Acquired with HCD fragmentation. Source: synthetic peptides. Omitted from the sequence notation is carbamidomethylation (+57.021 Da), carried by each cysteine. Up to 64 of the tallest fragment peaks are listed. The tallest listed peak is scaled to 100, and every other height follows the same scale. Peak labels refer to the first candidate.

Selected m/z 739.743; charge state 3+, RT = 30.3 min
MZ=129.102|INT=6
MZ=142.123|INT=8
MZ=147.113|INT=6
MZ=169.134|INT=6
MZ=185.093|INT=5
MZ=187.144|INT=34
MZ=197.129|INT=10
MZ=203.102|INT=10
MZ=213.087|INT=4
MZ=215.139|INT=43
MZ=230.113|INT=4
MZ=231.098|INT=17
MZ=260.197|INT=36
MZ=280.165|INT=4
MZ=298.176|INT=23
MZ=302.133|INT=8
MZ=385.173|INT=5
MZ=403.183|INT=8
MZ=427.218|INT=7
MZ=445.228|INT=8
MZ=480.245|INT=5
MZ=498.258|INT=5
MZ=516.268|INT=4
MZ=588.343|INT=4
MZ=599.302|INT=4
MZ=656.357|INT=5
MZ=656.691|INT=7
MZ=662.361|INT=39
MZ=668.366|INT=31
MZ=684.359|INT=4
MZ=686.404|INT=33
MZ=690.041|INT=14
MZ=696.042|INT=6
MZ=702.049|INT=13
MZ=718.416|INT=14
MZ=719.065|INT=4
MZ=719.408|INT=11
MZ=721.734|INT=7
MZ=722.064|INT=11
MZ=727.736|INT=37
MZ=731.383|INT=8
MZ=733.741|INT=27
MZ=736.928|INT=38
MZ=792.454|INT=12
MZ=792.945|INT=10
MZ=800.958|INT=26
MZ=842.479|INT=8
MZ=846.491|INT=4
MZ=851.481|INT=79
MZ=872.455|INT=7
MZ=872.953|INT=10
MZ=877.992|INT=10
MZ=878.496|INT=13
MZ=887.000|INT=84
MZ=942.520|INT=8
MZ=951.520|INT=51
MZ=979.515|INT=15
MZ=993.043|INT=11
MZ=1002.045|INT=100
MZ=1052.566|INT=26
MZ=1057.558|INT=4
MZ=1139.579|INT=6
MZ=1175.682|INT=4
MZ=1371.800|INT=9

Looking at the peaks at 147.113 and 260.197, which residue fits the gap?
Subtraction gives 113.084, which matches the residue mass of leucine or isoleucine (L/I) (113.084).

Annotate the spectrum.
ion	m/z
y1 +K	147.113
y2 +L	260.197
y6	718.416
y10	1175.682
y10++	588.343
y12 +PV	1371.800
y12++	686.404
y13++ +T	736.928
y14++ +Q	800.958
y15++ +T	851.481
y16++ +A	887.000
y17++ +E	951.520
y18++ +T	1002.045
y18+++	668.366
y19++ +T	1052.566
y19+++	702.049
b2 +LT	215.139
b4 +TE	445.228
b5 +A	516.268
b18++	979.515
y1-H2O	129.102
y15-H2O++	842.479
y16-H2O++	877.992
y17-H2O++	942.520
y18-H2O++	993.043
b2-H2O	197.129
b3-H2O	298.176
b4-H2O	427.218
b5-H2O	498.258
b6-H2O	599.302
a2	187.144
p-H2O+++	733.741
int(TT-H2O)	185.093
int(TT)	203.102
int(TE-H2O)	213.087
int(TQ)	230.113
int(TE)	231.098
int(TEA)	302.133
int(TTEA)	403.183
y16-H2O++ isotope	878.496

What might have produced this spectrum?
LTTEATQTPVSNKKPVFDLK
Conf.: high, 99%